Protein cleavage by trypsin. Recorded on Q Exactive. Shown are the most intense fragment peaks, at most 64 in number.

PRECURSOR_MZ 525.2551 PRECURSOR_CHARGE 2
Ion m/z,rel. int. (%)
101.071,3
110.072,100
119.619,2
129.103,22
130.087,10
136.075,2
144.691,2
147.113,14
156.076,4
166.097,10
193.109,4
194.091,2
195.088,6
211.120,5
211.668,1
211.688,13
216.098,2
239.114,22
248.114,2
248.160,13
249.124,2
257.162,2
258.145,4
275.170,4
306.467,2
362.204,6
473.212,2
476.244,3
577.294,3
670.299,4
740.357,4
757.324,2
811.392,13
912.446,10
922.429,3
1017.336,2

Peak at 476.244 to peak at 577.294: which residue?
The peaks are 101.050 apart, matching threonine (T) with residue mass 101.048.

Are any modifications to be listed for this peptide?
No, none to report.

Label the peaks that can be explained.
y1 +K (147.113), y2 +Q (275.170), y3 +S (362.204), y4 +N (476.244), y5 +T (577.294), y6 +Y (740.357), y7 +A (811.392), y8 +T (912.446), b2 +HT (239.114), b4 +AY (473.212), y1-H2O (129.103), y1-NH3 (130.087), y2-H2O (257.162), y2-NH3 (258.145), b6-H2O (670.299), b7-H2O (757.324), a2 (211.120), TN internal (216.098), Q immonium (101.071), H immonium (110.072), Y immonium (136.075)

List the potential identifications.
HTAYTNSQK
Probability correct: 99%

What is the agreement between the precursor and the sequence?
By calculation the m/z is 525.2542, which means an error of +1.8 ppm.

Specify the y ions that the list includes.
y1, y2, y3, y4, y5, y6, y7 and y8.

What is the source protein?
Glutamate synthase [NADPH] large chain (gltA, P39812), residues 1443 to 1451.